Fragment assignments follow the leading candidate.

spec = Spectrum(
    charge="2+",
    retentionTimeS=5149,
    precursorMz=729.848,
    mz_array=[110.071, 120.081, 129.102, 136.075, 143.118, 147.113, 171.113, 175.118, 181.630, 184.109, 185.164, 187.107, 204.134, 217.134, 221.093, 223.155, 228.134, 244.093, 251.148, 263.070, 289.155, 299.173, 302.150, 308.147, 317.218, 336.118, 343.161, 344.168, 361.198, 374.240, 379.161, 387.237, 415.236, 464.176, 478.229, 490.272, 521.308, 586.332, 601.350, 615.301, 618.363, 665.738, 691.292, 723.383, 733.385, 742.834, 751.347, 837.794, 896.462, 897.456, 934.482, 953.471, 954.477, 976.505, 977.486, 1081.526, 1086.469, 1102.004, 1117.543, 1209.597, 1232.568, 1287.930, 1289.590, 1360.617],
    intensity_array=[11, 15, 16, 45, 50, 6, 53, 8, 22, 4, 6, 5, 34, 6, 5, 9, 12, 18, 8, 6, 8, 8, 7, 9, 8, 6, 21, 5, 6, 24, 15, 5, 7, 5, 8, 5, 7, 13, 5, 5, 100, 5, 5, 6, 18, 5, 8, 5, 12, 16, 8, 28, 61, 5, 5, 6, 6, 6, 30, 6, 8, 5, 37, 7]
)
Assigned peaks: 147.113 -> y1, 204.134 -> y2, 317.218 -> y3, 374.240 -> y4, 521.308 -> y5, 618.363 -> y6, 733.385 -> y7, 953.471 -> y9, 171.113 -> b2, 228.134 -> b3, 343.161 -> b4, 129.102 -> y1-H2O, 187.107 -> y2-NH3, 143.118 -> a2, 221.093 -> internal-YG, 244.093 -> internal-AGD, 302.150 -> internal-PFG, 336.118 -> internal-GDY, 415.236 -> internal-PFGL, 120.081 -> Imm-F, 136.075 -> Imm-Y
Leading candidate: VAGDYGYDPFGLGK (99%)
Mods: none; Formula: C68H95N15O21; Calculated monoisotopic mass: 1457.6827 Da; Intensity explained: 53%; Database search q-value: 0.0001; Stretches of unproven order: V1-A2, G6-Y7

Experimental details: The sample material stems from Arabidopsis thaliana. The sample: genotype: DCS3 overexpression (HA tag); treatment: immunoprecipitation bait DCS3 (HA tag). Protein cleavage by trypsin. MS instrument: Orbitrap Fusion | fragmentation: HCD.